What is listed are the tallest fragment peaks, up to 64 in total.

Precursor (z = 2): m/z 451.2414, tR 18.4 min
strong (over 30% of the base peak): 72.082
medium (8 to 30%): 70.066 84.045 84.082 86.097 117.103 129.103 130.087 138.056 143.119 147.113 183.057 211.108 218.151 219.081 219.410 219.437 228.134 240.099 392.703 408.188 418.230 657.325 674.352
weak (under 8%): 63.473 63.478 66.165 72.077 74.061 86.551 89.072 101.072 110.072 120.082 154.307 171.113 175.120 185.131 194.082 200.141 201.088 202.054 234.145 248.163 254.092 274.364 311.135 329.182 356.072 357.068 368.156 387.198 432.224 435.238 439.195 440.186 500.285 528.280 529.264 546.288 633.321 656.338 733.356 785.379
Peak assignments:
147.113 y1+
218.151 y2+
418.230 y4+
546.288 y5+
674.352 y6+
228.134 b2+
129.103 y1-H2O+
130.087 y1-NH3+
329.182 y3-H2O+
528.280 y5-H2O+
529.264 y5-NH3+
656.338 y6-H2O+
657.325 y6-NH3+
785.379 y7-NH3+
392.703 y7-H2O++
211.108 b2-NH3+
200.141 a2+
201.088 int. AE
72.082 imm V
84.045 imm E-H2O
84.082 imm K-NH3
101.072 imm Q
First choice: VQQQAEAK, 99%
Calculated mass: 900.4665 Da
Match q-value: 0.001
Protein: Microtubule-associated protein futsch (futsch, Q9W596)
Protein positions: 870-877
Organism: Drosophila melanogaster

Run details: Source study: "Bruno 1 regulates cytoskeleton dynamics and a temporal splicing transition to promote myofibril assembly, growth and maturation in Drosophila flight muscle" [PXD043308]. The sample analysed here came from Drosophila melanogaster. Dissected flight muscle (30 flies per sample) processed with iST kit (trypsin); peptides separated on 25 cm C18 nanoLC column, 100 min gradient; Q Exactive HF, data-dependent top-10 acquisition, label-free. Recorded for this sample: material: flight muscle. Proteolytic enzyme: trypsin. Setup: Q Exactive HF, HCD.